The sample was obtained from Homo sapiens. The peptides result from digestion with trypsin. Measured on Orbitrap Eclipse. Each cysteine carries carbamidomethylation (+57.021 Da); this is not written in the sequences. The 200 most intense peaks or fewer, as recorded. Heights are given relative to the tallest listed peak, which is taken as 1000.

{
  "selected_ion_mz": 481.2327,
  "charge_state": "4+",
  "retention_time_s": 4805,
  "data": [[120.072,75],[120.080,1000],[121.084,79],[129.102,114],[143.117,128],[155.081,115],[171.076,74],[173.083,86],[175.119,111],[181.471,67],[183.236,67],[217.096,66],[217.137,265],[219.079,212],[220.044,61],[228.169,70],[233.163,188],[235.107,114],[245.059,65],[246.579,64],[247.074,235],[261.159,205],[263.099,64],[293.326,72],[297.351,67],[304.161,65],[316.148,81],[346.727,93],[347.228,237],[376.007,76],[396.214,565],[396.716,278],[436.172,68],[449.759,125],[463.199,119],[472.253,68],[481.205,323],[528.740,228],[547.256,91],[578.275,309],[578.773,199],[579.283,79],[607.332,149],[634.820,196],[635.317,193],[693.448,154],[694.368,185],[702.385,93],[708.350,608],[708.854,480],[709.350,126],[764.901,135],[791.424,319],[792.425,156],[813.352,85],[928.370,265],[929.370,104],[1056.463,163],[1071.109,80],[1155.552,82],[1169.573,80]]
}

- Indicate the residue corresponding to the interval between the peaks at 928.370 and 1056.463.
  Subtraction gives 128.093, which matches the residue mass of lysine (K) (128.095).

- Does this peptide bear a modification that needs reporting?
  The answer is no.

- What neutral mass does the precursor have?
  M = (m/z − 1.00728) × 4 = 1920.902 Da.

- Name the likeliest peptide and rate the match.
  FDMIFIVKDEHNEER
Confidence: 0.99

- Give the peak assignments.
  immonium F at 120.080, y11^2 at 708.350, y11^2 13C at 708.854, y9^2 at 578.275, y7 at 928.370, internal-DM at 247.074, y8^2 at 528.740, internal-DM-CO at 219.079, internal-IF at 261.159, y9^2 13C at 578.773, y10^2 at 634.820, y10^2 13C at 635.317, internal-IF-CO at 233.163, y8 at 1056.463, y12^2 at 764.901, y11^2 13C2 at 709.350, a2 at 235.107, y1 at 175.119, y7 13C at 929.370, y4 at 547.256, y6 at 813.352, y9 at 1155.552, immonium F 13C at 121.084, internal-VK at 228.169, y2 at 304.161, b2 at 263.099